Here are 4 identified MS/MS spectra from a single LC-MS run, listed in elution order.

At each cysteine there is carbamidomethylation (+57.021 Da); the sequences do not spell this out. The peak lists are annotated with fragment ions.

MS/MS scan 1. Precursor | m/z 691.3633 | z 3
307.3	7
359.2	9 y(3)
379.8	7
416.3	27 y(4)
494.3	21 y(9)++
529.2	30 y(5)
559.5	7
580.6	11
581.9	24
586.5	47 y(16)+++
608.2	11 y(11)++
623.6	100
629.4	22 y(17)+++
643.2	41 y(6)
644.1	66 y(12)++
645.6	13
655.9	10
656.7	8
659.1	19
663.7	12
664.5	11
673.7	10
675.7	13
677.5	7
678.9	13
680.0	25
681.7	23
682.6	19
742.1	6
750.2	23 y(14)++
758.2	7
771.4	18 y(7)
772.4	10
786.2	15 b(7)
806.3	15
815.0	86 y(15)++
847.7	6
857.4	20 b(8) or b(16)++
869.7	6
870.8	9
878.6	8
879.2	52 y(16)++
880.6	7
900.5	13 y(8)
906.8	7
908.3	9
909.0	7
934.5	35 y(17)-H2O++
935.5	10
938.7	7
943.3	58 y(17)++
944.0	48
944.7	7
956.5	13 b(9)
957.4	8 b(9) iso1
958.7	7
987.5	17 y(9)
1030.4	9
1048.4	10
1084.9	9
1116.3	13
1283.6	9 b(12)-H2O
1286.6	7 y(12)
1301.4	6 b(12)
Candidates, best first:
1) SVEKENVAVESEKNLGPSR: very strong, 99%
Monoisotopic mass: 2071.0546 Da | Intensity explained: 54%

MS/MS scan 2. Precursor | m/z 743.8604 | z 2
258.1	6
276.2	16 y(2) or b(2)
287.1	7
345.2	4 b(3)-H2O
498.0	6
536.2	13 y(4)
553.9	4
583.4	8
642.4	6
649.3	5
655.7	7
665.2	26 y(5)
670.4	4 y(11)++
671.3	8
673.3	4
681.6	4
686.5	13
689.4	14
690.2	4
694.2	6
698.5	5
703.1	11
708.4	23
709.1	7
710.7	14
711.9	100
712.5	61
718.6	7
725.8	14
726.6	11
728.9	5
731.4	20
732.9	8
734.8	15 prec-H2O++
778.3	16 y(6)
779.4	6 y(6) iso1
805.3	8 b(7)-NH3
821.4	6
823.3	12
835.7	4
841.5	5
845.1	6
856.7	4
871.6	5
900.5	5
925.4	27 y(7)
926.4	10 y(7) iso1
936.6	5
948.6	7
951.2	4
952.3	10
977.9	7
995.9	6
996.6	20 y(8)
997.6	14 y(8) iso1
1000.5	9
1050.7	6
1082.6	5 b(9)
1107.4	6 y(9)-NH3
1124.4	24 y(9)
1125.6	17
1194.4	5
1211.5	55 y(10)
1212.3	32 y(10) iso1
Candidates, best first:
1) M[Oxidation]KSQAFIEMETR: very strong, 99%
Monoisotopic mass: 1485.6956 Da | Intensity explained: 37%

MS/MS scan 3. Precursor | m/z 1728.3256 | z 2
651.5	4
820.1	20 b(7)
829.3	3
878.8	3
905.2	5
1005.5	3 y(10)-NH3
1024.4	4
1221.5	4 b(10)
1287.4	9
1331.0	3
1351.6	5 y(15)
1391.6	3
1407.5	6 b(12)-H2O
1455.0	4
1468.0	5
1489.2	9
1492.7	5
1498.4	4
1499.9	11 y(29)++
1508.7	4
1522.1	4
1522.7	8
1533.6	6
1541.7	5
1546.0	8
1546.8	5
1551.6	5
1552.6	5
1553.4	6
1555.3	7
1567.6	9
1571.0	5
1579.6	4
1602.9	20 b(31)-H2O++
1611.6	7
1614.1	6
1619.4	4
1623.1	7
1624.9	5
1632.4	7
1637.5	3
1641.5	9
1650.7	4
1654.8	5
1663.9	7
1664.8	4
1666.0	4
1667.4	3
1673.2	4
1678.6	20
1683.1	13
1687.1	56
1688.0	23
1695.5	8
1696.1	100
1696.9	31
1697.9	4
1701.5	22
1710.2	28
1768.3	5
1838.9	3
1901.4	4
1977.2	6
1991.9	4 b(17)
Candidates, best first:
1) KEAESCDCLQGFQLTHSLGGGTGSGM[Oxidation]GTLLISK: strong, 85%
Monoisotopic mass: 3454.6167 Da | Intensity explained: 12%

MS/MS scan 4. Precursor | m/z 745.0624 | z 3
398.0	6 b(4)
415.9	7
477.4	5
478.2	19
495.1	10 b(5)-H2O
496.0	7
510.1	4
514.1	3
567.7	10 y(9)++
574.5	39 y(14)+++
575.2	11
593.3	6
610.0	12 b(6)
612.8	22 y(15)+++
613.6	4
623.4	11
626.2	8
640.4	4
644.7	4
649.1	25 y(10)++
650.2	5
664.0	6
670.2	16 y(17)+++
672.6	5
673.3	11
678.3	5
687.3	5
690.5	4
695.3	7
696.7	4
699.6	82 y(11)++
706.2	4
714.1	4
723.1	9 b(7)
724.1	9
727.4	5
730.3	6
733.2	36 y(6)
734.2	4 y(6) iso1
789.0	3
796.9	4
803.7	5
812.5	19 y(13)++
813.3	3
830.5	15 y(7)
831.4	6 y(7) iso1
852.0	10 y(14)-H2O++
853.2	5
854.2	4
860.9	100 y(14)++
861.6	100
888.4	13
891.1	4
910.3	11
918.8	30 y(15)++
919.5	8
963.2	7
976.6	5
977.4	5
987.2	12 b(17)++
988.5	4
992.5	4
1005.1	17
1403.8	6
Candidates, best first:
1) [Gln->pyro-Glu]-QNGDDPLLTYRFPPKFTLK: very strong, 99%
Monoisotopic mass: 2232.1579 Da | Intensity explained: 55%

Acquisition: Taxonomy: Homo sapiens. The protease here was trypsin. The measurements were made on LTQ Orbitrap Velos. Fragment m/z values are accurate only to about 0.5.